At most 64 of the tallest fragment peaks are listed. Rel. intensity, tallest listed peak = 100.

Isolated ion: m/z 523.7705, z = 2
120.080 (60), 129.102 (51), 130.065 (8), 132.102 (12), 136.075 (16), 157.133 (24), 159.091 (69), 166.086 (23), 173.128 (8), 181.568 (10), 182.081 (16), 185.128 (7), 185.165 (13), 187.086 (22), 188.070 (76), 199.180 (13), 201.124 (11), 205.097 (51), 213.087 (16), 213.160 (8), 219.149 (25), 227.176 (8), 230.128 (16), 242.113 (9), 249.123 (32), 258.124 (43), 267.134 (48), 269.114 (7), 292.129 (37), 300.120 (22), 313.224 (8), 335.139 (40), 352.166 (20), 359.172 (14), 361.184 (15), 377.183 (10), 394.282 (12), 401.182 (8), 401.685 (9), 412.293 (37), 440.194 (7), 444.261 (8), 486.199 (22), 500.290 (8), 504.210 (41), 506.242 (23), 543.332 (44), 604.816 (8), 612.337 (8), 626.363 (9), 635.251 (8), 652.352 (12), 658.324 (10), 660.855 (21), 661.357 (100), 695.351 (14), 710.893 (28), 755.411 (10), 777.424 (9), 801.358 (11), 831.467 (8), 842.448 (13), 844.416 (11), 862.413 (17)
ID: ALKVMPDSW
Confidence in the match: almost certain
Modified residues: none | Intensity explained: 32% | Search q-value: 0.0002 | Organism: Homo sapiens | Observed mass: 1045.526 Da | Residues whose order the peaks leave open: A1-L2, P6-D7
Fragment matches: a2 (157.133); immonium W (159.091); b2 (185.128); y1-H2O (187.086); y1 (205.097); y2 (292.129); internal PDS (300.120); b3 (313.224); b4-H2O (394.282); b4 (412.293); y4-H2O (486.199); y4 (504.210); b5 (543.332); y5 (635.251); b7 (755.411); b8 (842.448); y7 (862.413)

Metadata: The analysed material came from Homo sapiens. Enzyme used for proteolysis: chymotrypsin. Fragmentation: HCD; instrument: Orbitrap Eclipse.